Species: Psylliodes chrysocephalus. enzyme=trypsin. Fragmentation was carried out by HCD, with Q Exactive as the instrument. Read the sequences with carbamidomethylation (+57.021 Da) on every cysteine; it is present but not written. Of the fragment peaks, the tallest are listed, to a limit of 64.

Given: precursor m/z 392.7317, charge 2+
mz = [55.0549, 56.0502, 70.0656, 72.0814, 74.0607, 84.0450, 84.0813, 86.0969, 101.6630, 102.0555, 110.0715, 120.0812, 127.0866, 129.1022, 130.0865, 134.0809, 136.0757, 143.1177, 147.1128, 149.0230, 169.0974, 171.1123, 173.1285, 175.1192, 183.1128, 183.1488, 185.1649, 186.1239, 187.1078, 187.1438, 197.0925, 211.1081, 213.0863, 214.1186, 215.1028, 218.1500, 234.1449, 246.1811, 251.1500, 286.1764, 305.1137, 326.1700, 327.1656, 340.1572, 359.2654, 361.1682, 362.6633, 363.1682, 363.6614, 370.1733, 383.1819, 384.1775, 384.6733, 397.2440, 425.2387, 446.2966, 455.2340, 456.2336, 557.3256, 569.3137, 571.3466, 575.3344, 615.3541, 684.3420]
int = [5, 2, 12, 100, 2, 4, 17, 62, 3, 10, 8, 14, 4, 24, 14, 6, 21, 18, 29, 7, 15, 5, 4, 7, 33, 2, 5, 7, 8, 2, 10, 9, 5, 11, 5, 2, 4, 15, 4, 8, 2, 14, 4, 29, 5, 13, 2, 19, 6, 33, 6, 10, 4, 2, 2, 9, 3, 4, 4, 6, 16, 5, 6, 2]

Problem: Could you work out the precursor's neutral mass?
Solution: It is 783.449 Da, since (m/z − 1.00728) × 2 gives that value.

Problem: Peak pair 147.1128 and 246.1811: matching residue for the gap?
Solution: That is a gap of 99.0683, so it matches valine (V) (residue mass 99.0684).

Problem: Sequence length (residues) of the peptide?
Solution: A total of 7 residues.

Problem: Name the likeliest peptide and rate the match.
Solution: VNPDLVK
Assignment confidence: 0.85
Next best: other 0.15

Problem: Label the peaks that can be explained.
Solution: imm V at 72.08, imm L/I at 86.10, y1 at 147.11, y1-H2O at 129.10, imm K-NH3 at 84.08, y5 at 571.35, y2 at 246.18, int PDL at 326.17, y1-NH3 at 130.09, imm P at 70.07, b2 at 214.12, b2-NH3 at 197.09, y5²⁺ at 286.18, a2 at 186.12, y3 at 359.27, int PDLV at 425.24